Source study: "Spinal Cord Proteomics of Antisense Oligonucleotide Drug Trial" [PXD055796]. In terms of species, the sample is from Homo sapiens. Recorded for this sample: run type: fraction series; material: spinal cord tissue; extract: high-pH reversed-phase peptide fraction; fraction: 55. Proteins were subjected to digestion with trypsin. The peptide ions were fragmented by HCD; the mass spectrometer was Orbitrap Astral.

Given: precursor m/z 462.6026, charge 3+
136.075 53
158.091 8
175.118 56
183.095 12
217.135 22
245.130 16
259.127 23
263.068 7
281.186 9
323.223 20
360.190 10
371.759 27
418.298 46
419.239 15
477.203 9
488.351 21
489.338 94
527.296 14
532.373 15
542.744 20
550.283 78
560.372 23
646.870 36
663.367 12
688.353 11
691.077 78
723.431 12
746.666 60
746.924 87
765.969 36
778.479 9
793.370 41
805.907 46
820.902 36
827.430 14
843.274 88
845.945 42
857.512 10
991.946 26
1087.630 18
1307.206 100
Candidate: [TMTpro]-LAAYLMLMR
P(correct): 99%
Mass error: -2.6 ppm | Bond coverage: 7 of 8 | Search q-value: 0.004 | From protein: Apolipoprotein B-100 (APOB, P04114) | Species: Homo sapiens | Measured neutral mass: 1384.786 Da
Peak annotations: 136.075 -> imm Y; 158.091 -> y1-NH3; 175.118 -> y1; 418.298 -> b1; 419.239 -> y3; 489.338 -> b2; 532.373 -> a3; 550.283 -> y4; 560.372 -> b3; 663.367 -> y5; 723.431 -> b4